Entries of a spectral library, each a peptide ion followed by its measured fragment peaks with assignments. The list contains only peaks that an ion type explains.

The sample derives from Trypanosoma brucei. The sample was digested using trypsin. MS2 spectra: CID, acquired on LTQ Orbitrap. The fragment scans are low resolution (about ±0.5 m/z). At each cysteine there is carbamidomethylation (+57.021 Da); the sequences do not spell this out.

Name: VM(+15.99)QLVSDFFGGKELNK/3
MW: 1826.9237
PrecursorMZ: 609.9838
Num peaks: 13
247.04 96 b2
375.25 32 b3
488.31 56 b4
503.43 22 y4
520.50 64 y9++
577.32 305 y15+++
587.38 90 b5
670.84 194 y12++
727.69 265 y13++
745.40 52 y7
746.25 27 y7 iso1
791.69 999 y14++
1039.61 37 y9
Assignment confidence: very strong

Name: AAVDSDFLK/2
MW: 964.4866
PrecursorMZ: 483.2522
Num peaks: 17
143.02 57 b2
242.02 151 b3
357.24 56 b4
403.29 169 y7-H2O++
407.40 40 y3
412.30 647 y7++
474.37 872 p-H2O++
522.36 44 y4
609.39 156 y5
610.45 34 y5 iso1
724.40 948 y6
725.30 169 y6 iso1
805.51 71 y7-H2O
819.40 135 b8
823.42 999 y7
824.41 256 y7 iso1
894.57 47 y8
Assignment confidence: very strong

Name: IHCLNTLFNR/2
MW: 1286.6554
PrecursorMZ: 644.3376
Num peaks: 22
234.19 93 b2-NH3
251.03 198 b2
289.14 27 y2
411.25 134 b3
412.28 31 b3 iso1
436.36 97 y3
524.16 77 b4
549.31 68 y4
587.75 233 y9++
635.36 108 p-H2O++
739.39 37 b6
764.31 178 y6
834.41 31 b7-H2O
835.45 37 b7-NH3
852.45 68 b7
853.57 29 b7 iso1
860.52 30 y7-NH3
877.48 237 y7
878.39 76 y7 iso1
999.43 24 b8
1037.51 999 y8
1038.49 452 y8 iso1
Assignment confidence: very strong

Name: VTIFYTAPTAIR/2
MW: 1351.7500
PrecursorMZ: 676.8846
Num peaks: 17
296.21 57 b3-H2O
557.35 999 y5
567.91 82 y10-H2O++
576.92 98 y10++
606.35 194 b5-H2O
624.40 147 b5
628.40 443 y6
707.24 158 b6-H2O
725.41 64 b6
729.39 639 y7
730.53 57 y7 iso1
796.42 232 b7
874.47 144 y8-H2O
892.56 541 y8
1021.54 84 y9-H2O
1039.45 326 y9
1152.65 79 y10
Assignment confidence: very strong

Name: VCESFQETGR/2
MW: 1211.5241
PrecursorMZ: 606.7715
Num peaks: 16
232.15 115 y2 or a2
260.18 295 b2
333.27 99 y3
389.15 178 b3
462.14 275 y4
557.27 209 y9++
590.32 397 y5
591.44 157 y5 iso1
597.66 277 p-H2O++
733.42 77 b6-H2O
737.40 240 y6
738.56 70 y6 iso1
824.35 499 y7
825.42 187 y7 iso1
953.43 999 y8
954.42 258 y8 iso1
Assignment confidence: very strong